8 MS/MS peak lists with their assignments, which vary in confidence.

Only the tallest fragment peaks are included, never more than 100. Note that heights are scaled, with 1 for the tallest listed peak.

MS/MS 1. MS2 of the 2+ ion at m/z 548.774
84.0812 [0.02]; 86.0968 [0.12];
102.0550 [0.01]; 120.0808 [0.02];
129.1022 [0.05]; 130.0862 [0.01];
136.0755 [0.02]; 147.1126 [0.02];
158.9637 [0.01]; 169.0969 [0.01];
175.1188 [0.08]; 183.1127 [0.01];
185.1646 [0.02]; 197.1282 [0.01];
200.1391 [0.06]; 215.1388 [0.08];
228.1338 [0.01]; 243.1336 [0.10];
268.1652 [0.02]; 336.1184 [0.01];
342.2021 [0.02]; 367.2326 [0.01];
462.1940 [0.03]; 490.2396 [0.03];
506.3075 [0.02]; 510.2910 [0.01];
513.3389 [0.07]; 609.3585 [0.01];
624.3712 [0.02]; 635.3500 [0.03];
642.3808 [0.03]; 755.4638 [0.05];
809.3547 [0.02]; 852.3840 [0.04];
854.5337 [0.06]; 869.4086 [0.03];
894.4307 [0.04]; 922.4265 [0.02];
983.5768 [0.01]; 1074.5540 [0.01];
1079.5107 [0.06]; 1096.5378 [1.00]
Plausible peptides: {"NLPDEAFIR plus a sodium ion in place of a proton (+21.982 Da), site not determined": 0.75}
Peak labels:
p	1096.5378
imm L/I	86.0968
y_1	175.1188
a_2	200.1391
a_8	894.4307
y_7-NH3	852.3840
b_4	462.1940
y_5	635.3500
y_7	869.4086
imm F	120.0808
y_4	506.3075
b_8	922.4265
b_2	228.1338
imm E	102.0550

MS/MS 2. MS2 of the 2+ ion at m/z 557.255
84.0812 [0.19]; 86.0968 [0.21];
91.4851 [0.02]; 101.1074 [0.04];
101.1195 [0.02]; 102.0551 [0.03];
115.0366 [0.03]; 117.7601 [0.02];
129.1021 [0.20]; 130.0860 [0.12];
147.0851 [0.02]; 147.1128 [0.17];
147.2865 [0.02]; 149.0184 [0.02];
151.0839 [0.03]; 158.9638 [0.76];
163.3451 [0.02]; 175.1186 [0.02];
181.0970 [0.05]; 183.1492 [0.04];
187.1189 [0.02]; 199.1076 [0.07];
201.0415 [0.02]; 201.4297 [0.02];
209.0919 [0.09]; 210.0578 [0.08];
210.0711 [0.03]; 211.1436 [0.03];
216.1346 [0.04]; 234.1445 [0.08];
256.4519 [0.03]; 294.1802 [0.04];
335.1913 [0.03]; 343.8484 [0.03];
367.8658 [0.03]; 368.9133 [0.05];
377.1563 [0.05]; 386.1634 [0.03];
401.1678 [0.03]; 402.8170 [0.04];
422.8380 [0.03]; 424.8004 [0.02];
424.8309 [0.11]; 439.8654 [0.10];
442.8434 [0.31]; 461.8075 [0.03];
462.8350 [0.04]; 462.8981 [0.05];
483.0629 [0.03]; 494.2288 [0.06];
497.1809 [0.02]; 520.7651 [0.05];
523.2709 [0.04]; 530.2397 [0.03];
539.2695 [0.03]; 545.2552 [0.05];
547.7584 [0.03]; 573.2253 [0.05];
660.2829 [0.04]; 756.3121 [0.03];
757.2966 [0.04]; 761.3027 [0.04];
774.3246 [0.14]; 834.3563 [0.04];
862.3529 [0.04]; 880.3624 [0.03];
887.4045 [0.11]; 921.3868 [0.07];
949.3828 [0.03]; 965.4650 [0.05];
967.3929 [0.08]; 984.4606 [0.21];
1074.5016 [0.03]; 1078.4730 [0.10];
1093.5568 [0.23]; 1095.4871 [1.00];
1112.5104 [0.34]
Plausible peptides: {"EPINDTSTSK plus a sodium ion in place of a proton (+21.982 Da), site not determined": 0.90}
Peak labels:
imm L/I	86.0968
y_9	984.4606
y_1-H2O	129.1021
imm K-NH3	84.0812
y_1	147.1128
y_7	774.3246
y_1-NH3	130.0860
y_8	887.4045
b_2-H2O	209.0919
b_9	967.3929
y_2	234.1445
a_2	199.1076
b_5-H2O	573.2253
b_7-H2O	761.3027
y_5	523.2709
b_8-H2O	862.3529
imm K	101.1074
y_6	660.2829
y_2-H2O	216.1346
y_7-NH3	757.2966
a_1	102.0551
b_8	880.3624
b_9-H2O	949.3828
y_7-H2O	756.3121
y_3	335.1913

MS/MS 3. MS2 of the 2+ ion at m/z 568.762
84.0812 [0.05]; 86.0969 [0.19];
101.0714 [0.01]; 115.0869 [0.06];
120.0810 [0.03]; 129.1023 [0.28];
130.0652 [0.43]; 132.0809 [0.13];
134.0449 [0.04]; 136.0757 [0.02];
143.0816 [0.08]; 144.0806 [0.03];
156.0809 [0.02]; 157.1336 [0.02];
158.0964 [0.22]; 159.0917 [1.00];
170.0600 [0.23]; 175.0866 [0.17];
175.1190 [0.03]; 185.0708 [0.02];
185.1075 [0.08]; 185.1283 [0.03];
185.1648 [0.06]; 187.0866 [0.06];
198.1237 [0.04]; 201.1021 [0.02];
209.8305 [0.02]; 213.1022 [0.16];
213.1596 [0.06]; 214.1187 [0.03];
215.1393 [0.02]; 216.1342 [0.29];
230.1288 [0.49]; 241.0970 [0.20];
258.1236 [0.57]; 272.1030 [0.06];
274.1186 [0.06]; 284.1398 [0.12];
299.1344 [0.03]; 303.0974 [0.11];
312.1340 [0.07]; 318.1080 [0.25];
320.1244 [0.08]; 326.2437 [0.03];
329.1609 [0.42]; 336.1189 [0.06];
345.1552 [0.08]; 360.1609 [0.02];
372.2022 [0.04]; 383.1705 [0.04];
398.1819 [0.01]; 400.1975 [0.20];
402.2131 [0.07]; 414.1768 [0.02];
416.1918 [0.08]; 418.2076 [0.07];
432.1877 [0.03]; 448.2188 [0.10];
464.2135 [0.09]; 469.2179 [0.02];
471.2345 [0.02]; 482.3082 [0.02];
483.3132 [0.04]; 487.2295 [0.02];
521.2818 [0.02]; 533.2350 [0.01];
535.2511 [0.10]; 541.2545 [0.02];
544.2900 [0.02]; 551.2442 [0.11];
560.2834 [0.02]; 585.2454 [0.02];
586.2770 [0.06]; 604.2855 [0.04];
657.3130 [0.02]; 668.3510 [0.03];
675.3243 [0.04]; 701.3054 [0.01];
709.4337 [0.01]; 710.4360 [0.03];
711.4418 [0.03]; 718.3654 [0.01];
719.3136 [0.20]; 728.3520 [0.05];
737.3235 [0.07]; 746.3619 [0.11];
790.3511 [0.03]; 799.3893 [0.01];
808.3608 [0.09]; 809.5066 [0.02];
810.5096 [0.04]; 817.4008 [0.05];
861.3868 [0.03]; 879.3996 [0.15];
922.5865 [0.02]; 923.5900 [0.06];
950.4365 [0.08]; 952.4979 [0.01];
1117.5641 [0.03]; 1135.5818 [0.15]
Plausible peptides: {"WAAAW[Oxidation]SKWD": 0.50, "WAAAWSKW[Oxidation]D": 0.20}
The site of the modification is ambiguous.
Peak labels under the best match:
imm W	159.0917
b_2	258.1236
a_2	230.1288
b_3	329.1609
int(SK)	216.1342
y_5-H2O	719.3136
b_4	400.1975
y_7	879.3996
y_4	535.2511
y_3	448.2188
y_6	808.3608
y_8	950.4365
int(AAAW[Oxidation])	416.1918
y_2	320.1244
int(AAW[Oxidation])	345.1552
int(AA)	143.0816
y_5	737.3235
int(W[Oxidation]SK)	418.2076
int(SKW)	402.2131
int(AA-CO)	115.0869
int(AW[Oxidation])	274.1186
imm K-NH3	84.0812
b_7	817.4008
y_1	134.0449
a_4	372.2022
int(SK-H2O)	198.1237
int(W[Oxidation]SKW)	604.2855
int(AAA)	214.1187
int(AAW[Oxidation]S)	432.1877
y_6-H2O	790.3511
y_7-H2O	861.3868
y_5-H2O++	360.1609
b_7-H2O	799.3893

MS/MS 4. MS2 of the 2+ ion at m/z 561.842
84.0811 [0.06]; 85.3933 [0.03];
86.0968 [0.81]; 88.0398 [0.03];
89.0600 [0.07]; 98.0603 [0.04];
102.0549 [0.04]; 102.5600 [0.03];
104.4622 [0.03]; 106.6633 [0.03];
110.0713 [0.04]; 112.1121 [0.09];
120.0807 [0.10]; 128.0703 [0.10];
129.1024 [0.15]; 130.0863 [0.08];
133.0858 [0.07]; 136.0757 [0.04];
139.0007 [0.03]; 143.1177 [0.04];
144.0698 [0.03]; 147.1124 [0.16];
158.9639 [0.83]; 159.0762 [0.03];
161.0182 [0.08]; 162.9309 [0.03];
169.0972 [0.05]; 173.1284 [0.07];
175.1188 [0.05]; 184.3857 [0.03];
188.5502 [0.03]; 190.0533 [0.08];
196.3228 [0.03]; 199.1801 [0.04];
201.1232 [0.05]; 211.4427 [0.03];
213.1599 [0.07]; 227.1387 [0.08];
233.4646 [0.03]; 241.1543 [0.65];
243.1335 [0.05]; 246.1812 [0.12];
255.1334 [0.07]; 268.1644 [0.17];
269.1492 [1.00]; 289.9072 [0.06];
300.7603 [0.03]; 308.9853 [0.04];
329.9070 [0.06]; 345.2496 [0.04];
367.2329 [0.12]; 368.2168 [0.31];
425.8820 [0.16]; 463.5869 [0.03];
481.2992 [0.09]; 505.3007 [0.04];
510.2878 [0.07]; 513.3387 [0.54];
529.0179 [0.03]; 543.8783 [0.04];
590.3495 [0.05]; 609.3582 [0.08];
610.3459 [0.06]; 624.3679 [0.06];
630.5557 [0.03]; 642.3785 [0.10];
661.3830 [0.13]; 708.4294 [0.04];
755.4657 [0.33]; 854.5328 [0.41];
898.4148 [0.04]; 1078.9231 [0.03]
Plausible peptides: {"[Delta:H(2)C(2)]-LEVLEPAVVK": 0.80}
Peak labels:
b_2	269.1492
imm L/I	86.0968
a_2	241.1543
y_5	513.3387
y_8	854.5328
y_7	755.4657
b_3	368.2168
int(PAV)	268.1644
y_1	147.1124
y_1-H2O	129.1024
int(PAVV)	367.2329
y_2	246.1812
y_6	642.3785
a_1	112.1121
b_4	481.2992
y_1-NH3	130.0863
int(VL)	213.1599
imm K-NH3	84.0811
b_5	610.3459
y_6-H2O	624.3679
int(PA)	169.0972
int(LE)	243.1335
y_3	345.2496
imm E	102.0549

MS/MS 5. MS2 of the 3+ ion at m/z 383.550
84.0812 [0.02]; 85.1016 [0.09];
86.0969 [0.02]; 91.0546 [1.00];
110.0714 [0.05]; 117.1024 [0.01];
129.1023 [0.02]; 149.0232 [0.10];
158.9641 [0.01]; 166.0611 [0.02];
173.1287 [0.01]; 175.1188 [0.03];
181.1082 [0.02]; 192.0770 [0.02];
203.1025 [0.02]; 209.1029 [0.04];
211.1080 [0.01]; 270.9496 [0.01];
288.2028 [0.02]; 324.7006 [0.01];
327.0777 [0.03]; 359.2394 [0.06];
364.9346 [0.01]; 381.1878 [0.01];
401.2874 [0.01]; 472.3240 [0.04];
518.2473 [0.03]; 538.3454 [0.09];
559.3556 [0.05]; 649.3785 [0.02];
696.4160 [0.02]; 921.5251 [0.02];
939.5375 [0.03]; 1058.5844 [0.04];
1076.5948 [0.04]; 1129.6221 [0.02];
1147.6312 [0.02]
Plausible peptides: {"AHKDHSIALR picked at isotope +1": 0.99}
Matched intensity: 27%
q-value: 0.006
Peak labels:
y_3	359.2394
imm H	110.0714
y_5	559.3556
y_9-H2O	1058.5844
b_2	209.1029
y_4	472.3240
y_9	1076.5948
y_1	175.1188
int(HKDH)	518.2473
y_8	939.5375
y_6	696.4160
p	1147.6312
imm K-NH3	84.0812
a_2	181.1082
y_8-H2O	921.5251
imm L/I	86.0969
y_2	288.2028
int(HKD)	381.1878

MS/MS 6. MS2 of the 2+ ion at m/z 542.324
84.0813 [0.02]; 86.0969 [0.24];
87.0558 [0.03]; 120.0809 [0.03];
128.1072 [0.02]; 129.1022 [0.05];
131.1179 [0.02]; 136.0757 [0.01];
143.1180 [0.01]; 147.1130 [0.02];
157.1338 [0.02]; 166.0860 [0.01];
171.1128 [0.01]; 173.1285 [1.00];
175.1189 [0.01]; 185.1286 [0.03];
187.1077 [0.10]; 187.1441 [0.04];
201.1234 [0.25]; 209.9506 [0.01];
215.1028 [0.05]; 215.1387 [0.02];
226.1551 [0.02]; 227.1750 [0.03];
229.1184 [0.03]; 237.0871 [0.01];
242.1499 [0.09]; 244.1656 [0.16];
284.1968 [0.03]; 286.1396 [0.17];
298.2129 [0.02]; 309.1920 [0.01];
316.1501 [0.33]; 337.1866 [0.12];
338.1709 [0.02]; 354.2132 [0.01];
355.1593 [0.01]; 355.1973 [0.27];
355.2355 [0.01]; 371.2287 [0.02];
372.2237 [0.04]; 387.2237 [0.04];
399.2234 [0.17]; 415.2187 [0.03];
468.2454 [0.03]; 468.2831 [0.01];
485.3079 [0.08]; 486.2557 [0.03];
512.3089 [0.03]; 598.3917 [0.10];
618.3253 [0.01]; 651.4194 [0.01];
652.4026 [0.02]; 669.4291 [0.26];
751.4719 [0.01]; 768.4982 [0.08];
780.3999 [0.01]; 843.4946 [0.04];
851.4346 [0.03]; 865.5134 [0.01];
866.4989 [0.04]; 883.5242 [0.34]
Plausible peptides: {"SIDVAILQPK": 0.75}
Peak labels:
a_2	173.1285
y_8	883.5242
b_3	316.1501
y_3-NH3	355.1973
y_6	669.4291
b_2	201.1234
imm L/I	86.0969
int(DVA)	286.1396
int(IDVA)	399.2234
y_2	244.1656
int(DV-CO)	187.1077
y_5	598.3917
int(LQ)	242.1499
y_7	768.4982
y_4	485.3079
int(DV)	215.1028
y_1-H2O	129.1022
y_3	372.2237
y_8-NH3	866.4989
a_4	387.2237
b_5-H2O	468.2454
int(AI)	185.1286
b_5	486.2557
int(VAI)	284.1968
b_4	415.2187
int(ID)	229.1184
int(IL)	227.1750
y_1	147.1130
y_6-NH3	652.4026
y_2-H2O	226.1551
int(AIL)	298.2129
imm K-NH3	84.0813
int(AI-CO)	157.1338
int(VA)	171.1128
y_4-NH3	468.2831
y_3-H2O	354.2132
y_8-H2O	865.5134
int(ILQ)	355.2355
int(VA-CO)	143.1180
y_7-NH3	751.4719

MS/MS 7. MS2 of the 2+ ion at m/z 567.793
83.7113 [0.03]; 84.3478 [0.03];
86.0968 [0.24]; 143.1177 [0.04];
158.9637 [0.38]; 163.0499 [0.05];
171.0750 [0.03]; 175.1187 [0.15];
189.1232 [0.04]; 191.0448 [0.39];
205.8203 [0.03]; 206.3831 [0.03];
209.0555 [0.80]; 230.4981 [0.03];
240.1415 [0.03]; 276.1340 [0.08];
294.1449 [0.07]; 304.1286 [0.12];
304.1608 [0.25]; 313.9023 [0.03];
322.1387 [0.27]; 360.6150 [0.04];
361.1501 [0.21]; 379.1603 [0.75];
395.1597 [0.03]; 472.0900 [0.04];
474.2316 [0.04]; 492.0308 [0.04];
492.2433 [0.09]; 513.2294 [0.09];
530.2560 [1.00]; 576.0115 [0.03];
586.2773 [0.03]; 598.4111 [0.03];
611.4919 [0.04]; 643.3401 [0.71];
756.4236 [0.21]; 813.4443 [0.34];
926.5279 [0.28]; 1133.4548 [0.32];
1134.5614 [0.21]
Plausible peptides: {"EGIGLLPEER, carrying a sodium ion in place of a proton (+21.982 Da) at an undetermined site": 0.90}
Peak labels:
y_4	530.2560
b_2	209.0555
b_4	379.1603
y_5	643.3401
b_2-H2O	191.0448
y_7	813.4443
y_8	926.5279
b_3	322.1387
y_2	304.1608
imm L/I	86.0968
b_4-H2O	361.1501
y_6	756.4236
y_1	175.1187
b_3-H2O	304.1286
b_5	492.2433
y_4-NH3	513.2294
a_3	294.1449
b_5-H2O	474.2316

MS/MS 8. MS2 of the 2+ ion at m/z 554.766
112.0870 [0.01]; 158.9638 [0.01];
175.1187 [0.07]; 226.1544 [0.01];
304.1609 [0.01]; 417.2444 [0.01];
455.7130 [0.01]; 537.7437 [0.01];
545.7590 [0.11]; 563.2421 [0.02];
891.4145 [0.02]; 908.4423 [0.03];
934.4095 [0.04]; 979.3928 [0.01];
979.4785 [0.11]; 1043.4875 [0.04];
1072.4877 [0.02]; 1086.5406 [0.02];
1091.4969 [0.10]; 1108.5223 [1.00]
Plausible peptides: {"EAPKDEIER, carrying a sodium ion in place of a proton (+21.982 Da) at an undetermined site": 0.90}
Peak labels:
p	1108.5223
p-H2O++	545.7590
y_8	979.4785
y_1	175.1187
b_8	934.4095
y_7	908.4423
y_7-NH3	891.4145
b_5	563.2421
y_3	417.2444
y_2	304.1609
imm R-NH3	112.0870

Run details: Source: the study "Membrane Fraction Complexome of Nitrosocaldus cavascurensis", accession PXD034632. Organism: Candidatus Nitrosocaldus cavascurensis. Digestion enzyme: trypsin. Instrument | Q Exactive HF. Fragment m/z values are singly charged equivalents where a charge could be assigned, and as recorded otherwise.